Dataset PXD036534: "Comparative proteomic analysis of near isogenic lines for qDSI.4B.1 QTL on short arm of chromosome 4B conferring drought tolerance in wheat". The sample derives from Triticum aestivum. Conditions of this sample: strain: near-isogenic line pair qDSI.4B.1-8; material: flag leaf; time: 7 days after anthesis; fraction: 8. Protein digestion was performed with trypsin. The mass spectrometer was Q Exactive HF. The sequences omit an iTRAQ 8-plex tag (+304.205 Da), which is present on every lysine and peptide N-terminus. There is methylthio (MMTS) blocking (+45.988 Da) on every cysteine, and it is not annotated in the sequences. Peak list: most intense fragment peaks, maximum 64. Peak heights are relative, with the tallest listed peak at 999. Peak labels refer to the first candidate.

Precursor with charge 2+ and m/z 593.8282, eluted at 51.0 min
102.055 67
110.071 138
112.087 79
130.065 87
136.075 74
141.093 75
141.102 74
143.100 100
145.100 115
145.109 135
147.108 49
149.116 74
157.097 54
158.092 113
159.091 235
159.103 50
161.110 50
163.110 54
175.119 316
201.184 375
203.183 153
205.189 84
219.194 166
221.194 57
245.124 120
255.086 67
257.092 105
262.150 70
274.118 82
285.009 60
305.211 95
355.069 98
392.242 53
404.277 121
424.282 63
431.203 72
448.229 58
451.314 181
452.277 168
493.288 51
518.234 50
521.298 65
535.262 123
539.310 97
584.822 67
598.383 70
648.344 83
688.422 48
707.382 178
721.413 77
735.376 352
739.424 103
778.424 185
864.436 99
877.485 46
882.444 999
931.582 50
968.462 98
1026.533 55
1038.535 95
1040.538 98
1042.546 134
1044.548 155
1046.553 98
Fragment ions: 175.119 y1; 262.150 y2; 448.229 y3; 535.262 y4; 648.344 y5; 735.376 y6; 452.277 b1; 539.310 b2; 739.424 b4; 158.092 y1-NH3; 245.124 y2-NH3; 431.203 y3-NH3; 518.234 y4-NH3; 521.298 b2-H2O; 721.413 b4-H2O; 424.282 a1; 584.822 p-H2O 2+; 112.087 imm. R-NH3; 159.091 imm. W; 305.211 whole tag
Candidates:
- FSISWSR (50%)
- FSLSWSR (50%)
These differ only by I and L, which have the same mass.
Precursor neutral mass: 1185.642 Da